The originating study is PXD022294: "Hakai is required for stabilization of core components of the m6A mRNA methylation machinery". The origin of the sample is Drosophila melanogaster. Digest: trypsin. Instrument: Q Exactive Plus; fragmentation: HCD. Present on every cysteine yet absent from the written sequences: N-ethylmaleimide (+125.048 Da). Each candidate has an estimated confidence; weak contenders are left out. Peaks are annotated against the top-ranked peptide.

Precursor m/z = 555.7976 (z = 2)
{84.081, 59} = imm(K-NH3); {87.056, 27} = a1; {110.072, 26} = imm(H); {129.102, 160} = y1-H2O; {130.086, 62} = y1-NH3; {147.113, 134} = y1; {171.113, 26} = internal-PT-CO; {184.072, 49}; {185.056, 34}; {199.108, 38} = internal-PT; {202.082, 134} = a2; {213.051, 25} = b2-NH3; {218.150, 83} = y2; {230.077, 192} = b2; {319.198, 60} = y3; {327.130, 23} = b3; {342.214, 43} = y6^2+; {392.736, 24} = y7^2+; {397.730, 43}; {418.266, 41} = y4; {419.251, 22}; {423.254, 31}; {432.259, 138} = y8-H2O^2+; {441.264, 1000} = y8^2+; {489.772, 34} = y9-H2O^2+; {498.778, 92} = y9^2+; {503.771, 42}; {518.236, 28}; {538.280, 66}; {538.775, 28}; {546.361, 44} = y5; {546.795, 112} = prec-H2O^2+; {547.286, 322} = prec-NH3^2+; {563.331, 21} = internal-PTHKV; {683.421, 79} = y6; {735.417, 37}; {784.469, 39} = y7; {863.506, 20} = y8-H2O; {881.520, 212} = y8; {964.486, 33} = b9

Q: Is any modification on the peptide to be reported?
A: No, none to report.

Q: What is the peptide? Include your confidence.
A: NDPTHKVTAK, 99%

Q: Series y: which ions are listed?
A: y1, y2, y3, y4, y5, y6, y7, y8 and y9.

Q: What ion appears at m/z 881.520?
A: m/z 881.520: y8, the last 8 residues (PTHKVTAK), charge 1+.

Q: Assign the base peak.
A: m/z 441.264 = y8^2+; the last 8 residues (PTHKVTAK), charge 2+.